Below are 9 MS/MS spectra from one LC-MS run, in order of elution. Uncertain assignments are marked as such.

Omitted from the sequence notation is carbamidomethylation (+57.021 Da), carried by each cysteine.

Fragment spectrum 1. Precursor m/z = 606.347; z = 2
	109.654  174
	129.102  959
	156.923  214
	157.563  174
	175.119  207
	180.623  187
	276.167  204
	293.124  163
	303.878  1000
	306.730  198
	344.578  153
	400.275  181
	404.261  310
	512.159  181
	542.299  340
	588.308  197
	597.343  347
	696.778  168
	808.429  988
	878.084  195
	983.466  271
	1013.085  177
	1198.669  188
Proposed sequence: unassigned

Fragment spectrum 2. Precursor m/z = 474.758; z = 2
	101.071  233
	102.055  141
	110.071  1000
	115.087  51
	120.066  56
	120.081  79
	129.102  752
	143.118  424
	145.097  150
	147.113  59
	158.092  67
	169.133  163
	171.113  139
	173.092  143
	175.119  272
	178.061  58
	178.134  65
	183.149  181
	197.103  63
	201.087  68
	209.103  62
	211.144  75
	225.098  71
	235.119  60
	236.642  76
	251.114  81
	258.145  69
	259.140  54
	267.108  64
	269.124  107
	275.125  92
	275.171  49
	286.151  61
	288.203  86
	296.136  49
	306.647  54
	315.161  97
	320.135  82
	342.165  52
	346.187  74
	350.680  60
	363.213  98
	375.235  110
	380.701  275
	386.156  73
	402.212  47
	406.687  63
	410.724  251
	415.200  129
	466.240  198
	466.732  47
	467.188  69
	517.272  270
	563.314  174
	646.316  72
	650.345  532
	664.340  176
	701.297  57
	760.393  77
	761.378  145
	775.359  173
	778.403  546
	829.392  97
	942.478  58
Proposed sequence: AVQSSTSIR
Probability correct: 95%
Cleavages seen: 6 of 8
Peak identities:
y1 +R	175.119
y2 +I	288.203
y3 +S	375.235
y5 +ST	563.314
y6 +S	650.345
y7 +Q	778.403
b2 +AV	171.113
y1-17	158.092
y7-18	760.393
y7-17	761.378
y7-18(2+)	380.701
a2	143.118
precursor-17(2+)	466.240
immonium Q	101.071

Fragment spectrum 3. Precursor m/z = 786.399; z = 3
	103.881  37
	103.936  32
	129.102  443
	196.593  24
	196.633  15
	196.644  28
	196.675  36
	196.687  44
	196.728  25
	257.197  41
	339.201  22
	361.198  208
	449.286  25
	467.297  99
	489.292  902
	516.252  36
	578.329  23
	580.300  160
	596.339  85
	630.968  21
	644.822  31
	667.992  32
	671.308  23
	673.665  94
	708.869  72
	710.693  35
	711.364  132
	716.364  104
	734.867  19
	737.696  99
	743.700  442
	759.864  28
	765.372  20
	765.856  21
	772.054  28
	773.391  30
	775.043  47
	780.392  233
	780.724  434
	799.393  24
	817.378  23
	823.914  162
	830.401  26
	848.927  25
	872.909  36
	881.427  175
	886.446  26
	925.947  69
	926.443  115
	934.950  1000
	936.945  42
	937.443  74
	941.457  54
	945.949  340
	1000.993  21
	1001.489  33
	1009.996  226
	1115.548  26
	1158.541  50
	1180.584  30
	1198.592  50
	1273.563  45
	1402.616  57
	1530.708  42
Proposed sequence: none found

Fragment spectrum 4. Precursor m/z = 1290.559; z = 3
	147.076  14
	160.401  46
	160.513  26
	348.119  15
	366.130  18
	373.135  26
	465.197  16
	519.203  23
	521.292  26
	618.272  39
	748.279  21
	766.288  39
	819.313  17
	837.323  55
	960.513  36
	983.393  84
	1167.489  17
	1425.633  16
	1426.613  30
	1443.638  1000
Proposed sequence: unknown

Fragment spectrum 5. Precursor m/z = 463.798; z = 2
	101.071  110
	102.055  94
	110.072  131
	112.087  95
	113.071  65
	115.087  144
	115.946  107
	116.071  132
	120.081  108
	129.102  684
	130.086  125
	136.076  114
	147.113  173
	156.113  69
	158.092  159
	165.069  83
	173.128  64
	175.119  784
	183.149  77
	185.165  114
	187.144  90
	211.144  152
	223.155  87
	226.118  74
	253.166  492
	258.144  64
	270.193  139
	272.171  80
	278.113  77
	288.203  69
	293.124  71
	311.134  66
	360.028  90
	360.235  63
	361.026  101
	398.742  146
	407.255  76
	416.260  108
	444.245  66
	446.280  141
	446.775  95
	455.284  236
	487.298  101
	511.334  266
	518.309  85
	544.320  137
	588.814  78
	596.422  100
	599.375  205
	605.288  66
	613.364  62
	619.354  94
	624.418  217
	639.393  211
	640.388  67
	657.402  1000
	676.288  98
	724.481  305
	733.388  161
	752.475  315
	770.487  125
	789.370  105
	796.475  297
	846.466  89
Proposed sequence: LRLQQLR
Probability correct: 80%
Close rivals: LRGLALQR 10%
Peak identities (top candidate):
y1 +R	175.119
y2 +L	288.203
y3 +Q	416.260
y4 +Q	544.320
y5 +L	657.402
y6(2+) +R	407.255
b2 +LR	270.193
b4 +LQ	511.334
b5 +Q	639.393
b6 +L	752.475
y1-17	158.092
y6-17	796.475
y6-17(2+)	398.742
b2-17	253.166
a6	724.481
precursor-17(2+)	455.284
immonium Q	101.071
immonium R-17	112.087

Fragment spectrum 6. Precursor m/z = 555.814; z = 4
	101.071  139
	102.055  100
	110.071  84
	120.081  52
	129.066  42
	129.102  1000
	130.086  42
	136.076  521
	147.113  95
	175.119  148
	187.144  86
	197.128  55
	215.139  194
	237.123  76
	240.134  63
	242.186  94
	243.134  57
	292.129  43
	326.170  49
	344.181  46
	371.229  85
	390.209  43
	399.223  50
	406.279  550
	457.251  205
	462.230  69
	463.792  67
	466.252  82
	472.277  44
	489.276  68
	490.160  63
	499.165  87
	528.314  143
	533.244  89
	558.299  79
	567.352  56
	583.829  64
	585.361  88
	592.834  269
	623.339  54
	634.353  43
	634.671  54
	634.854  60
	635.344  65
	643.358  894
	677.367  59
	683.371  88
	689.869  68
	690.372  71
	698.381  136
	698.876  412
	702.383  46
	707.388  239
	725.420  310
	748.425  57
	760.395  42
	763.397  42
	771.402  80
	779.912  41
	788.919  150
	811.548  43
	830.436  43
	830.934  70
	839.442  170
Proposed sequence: unknown

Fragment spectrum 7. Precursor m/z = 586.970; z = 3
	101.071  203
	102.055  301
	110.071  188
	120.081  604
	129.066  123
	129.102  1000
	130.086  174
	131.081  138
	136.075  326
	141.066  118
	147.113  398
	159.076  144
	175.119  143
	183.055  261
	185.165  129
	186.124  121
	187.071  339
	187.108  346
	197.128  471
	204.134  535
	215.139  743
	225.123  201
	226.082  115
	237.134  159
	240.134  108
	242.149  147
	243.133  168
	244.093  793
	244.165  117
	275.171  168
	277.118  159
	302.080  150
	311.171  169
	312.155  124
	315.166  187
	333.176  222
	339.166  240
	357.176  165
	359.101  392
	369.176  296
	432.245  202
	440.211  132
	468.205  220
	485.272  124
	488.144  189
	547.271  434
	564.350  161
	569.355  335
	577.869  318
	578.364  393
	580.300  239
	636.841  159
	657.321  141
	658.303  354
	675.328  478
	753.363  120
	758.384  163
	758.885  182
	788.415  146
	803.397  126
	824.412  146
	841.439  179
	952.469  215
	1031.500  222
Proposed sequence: unassigned

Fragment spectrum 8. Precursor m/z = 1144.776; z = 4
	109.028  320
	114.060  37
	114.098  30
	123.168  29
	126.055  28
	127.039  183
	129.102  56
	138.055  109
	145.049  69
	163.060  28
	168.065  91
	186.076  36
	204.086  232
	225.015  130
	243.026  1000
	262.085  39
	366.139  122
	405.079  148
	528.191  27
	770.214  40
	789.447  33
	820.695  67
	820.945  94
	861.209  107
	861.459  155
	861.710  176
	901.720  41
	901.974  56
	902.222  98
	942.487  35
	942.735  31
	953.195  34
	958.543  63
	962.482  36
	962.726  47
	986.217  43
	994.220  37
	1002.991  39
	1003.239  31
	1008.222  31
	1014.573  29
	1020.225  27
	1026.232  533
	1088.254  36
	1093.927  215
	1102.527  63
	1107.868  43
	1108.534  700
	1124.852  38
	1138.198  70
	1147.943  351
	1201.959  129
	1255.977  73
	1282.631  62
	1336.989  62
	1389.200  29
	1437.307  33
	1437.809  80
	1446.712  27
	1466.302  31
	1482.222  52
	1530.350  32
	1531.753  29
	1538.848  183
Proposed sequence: unidentified

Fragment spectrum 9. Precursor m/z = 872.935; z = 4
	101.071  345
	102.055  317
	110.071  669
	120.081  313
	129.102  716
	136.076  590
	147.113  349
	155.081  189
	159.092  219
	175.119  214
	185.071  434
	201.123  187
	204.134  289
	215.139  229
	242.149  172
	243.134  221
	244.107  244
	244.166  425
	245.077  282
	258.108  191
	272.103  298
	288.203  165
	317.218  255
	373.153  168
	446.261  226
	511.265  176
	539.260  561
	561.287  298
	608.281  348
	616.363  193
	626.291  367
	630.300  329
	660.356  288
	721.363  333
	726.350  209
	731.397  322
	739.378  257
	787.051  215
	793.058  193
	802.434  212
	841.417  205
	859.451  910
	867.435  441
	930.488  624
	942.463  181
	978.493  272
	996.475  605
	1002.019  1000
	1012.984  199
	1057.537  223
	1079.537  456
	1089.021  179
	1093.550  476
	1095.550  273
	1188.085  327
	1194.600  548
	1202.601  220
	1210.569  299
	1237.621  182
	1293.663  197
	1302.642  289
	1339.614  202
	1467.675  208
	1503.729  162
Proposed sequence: not identified

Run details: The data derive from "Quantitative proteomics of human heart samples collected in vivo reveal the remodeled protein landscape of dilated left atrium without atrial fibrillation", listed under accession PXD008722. The material is from Homo sapiens. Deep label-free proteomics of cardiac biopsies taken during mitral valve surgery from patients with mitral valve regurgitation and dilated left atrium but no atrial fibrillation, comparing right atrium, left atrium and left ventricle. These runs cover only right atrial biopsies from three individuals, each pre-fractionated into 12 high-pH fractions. The sample: material: right atrium biopsy; clinical group: mitral valve regurgitation; fraction: 4. The sample was digested using trypsin. Instrument: Q Exactive; fragmentation: HCD.